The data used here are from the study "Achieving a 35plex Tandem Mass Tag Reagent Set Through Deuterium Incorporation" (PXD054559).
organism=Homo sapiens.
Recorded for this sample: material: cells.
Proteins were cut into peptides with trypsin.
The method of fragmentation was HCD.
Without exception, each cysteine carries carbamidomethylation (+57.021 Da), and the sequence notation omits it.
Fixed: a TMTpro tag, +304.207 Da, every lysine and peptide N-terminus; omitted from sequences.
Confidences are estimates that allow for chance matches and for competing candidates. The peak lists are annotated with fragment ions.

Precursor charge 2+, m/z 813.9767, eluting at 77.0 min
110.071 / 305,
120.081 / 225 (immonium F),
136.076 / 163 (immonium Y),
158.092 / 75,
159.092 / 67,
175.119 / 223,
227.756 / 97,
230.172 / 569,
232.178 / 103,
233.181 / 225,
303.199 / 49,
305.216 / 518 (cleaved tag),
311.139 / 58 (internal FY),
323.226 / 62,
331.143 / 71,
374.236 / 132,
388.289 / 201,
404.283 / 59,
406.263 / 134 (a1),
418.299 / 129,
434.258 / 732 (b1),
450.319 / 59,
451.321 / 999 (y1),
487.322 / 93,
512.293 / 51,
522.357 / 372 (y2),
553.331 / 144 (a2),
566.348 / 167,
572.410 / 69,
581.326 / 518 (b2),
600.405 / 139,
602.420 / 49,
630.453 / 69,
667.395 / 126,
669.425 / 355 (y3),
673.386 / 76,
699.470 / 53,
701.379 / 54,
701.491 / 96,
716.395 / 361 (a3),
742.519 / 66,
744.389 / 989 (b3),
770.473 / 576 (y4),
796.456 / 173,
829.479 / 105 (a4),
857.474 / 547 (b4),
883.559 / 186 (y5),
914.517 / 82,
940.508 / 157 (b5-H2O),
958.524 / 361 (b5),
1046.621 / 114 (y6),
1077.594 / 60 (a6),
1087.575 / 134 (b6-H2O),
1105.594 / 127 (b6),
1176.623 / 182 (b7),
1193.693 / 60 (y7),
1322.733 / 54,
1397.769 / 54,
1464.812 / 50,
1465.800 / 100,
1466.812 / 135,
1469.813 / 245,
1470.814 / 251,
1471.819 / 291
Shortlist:
1. EFYITFAK (almost certain, 99%)
Formula: C67[13C]14H121N11[15N]4O19 | Calculated monoisotopic mass: 1625.9314 Da | Mass error: +4.6 ppm | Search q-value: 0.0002 | Protein match: Integral membrane protein GPR180 (GPR180, Q86V85) | Location: 355-362 | Taxon: Homo sapiens | Order taken from the database: none